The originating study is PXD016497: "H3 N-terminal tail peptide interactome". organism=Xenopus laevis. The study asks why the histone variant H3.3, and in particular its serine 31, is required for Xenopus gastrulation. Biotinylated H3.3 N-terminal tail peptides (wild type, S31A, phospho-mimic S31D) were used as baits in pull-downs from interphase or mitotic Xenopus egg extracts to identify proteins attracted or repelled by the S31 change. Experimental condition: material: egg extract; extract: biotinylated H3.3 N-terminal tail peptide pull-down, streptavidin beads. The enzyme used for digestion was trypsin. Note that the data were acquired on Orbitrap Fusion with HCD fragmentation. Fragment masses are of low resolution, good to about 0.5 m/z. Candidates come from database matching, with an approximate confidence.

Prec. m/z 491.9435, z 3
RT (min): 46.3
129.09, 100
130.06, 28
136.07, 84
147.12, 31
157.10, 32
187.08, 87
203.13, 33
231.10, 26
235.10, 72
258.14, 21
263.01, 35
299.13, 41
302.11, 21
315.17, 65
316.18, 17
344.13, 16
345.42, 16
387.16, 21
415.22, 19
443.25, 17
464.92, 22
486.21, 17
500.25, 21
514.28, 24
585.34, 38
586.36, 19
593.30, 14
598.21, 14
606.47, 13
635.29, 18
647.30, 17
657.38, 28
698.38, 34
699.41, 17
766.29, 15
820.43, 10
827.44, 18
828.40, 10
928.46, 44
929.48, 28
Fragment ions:
y(1) 147.12
y(3) 315.17
y(4) 443.25
y(5) 514.28
y(6) 585.34
y(7) 698.38
y(8) 827.44
y(9) 928.46
y(9)^2 464.92
y(12)^2 606.47
b(2) 263.01
b(6) 647.30
y(1)-H2O 129.09
b(3)-H2O 344.13
b(4)-H2O 415.22
a(2) 235.10
p-H2O^3 486.21
y(6) isotope 586.36
y(7) isotope 699.41
y(8) isotope 828.40
y(9) isotope 929.48
Candidates, best first:
- MMVAITELAAKPAK (confidence 99%)
PTMs: none
Elemental formula: C65H116N16O18S2
Matched intensity: 55%
Bonds covered: 9 of 13
Protein's organism: Xenopus laevis
Order not fixed by the main ion series: V3-I5, P12-A13